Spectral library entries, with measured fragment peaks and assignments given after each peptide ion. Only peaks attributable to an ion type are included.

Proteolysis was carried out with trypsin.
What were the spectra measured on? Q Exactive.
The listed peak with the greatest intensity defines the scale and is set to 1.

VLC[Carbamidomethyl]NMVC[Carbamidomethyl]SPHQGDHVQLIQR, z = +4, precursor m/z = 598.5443
<pre>
- 175.119(0.13) y1+
- 185.165(0.92) a2+
- 213.160(0.28) b2+
- 218.097(0.07) internal-NM-CO
- 246.091(0.17) internal-NM
- 275.081(0.49) internal-C[Carbamidomethyl]N
- 373.191(0.13) b3+
- 388.165(0.07) internal-LC[Carbamidomethyl]N
- 406.121(0.42) internal-C[Carbamidomethyl]NM
- 529.345(0.23) y4+
- 545.509(0.08) y18++++
- 558.942(0.14) y14+++
- 559.278(0.20) y14+++ M+1
- 588.813(0.06) y10-NH3++
- 591.967(0.08) y15+++
- 635.641(0.16) y16+++
- 657.411(0.33) y5+
- 665.855(0.23) y11++
- 714.380(0.67) y12++
- 727.002(0.23) y18+++
- 756.474(0.07) y6+
- 757.896(0.40) y13++
- 828.907(0.08) y14-H2O++
- 829.407(0.23) y14-NH3++
- 837.912(1.00) y14++
- 887.448(0.55) y15++
- 893.532(0.20) y7+
- 952.969(0.34) y16++
- 1009.989(0.14) y17++
- 1065.581(0.20) y9+
- 1193.637(0.07) y10+
</pre>
Confidence in the match: 99%

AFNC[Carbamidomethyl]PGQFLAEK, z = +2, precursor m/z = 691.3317
<pre>
- 101.072(0.05) imm Q
- 120.081(0.48) imm F
- 129.103(0.34) y1-H2O+
- 130.087(0.04) y1-NH3+
- 133.043(0.05) imm C(cam)
- 147.113(0.18) y1+
- 191.118(0.53) a2+
- 219.113(0.23) b2+
- 283.138(0.04) internal-PGQ
- 333.156(0.17) b3+
- 347.193(0.10) y3+
- 460.279(0.05) y4+
- 493.185(0.05) b4+
- 525.260(0.11) y9++
- 543.296(0.04) internal-PGQFL
- 607.344(0.09) y5+
- 792.424(0.13) y7+
- 889.482(1.00) y8+
- 1049.513(0.16) y9+
- 1146.529(0.09) y10-NH3+
- 1163.543(0.14) y10+
</pre>
Confidence in the match: 99%

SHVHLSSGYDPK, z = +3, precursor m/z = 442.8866
<pre>
- 104.046(0.19) b2-H2O++
- 110.072(0.08) imm H
- 129.102(0.45) y1-H2O+
- 136.076(0.61) imm Y
- 147.113(0.16) y1+
- 225.098(0.20) b2+
- 226.156(0.17) y2-H2O+
- 237.133(0.05) internal-HV
- 244.166(1.00) y2+
- 324.165(0.06) b3+
- 336.120(0.06) internal-GYD
- 403.204(0.05) b8++
- 433.231(0.06) a4+
- 461.226(0.22) b4+
- 542.247(0.17) b10++
- 753.333(0.06) y7+
- 787.389(0.05) b8-H2O+
- 805.388(0.15) b8+
</pre>
Confidence in the match: 99%

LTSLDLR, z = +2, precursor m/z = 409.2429
<pre>
- 74.061(0.04) imm T
- 86.097(1.00) imm L/I
- 173.129(0.03) internal-SL-CO
- 175.119(0.06) y1+
- 187.145(0.33) a2+
- 189.087(0.01) internal-TS
- 197.129(0.06) b2-H2O+
- 201.124(0.01) internal-SL
- 215.139(0.17) b2+
- 284.160(0.03) b3-H2O+
- 288.204(0.41) y2+
- 316.151(0.01) internal-SLD
- 403.229(0.07) y3+
- 516.315(0.05) y4+
- 603.347(0.52) y5+
- 686.385(0.01) y6-H2O+
- 704.394(0.26) y6+
</pre>
Confidence in the match: 99%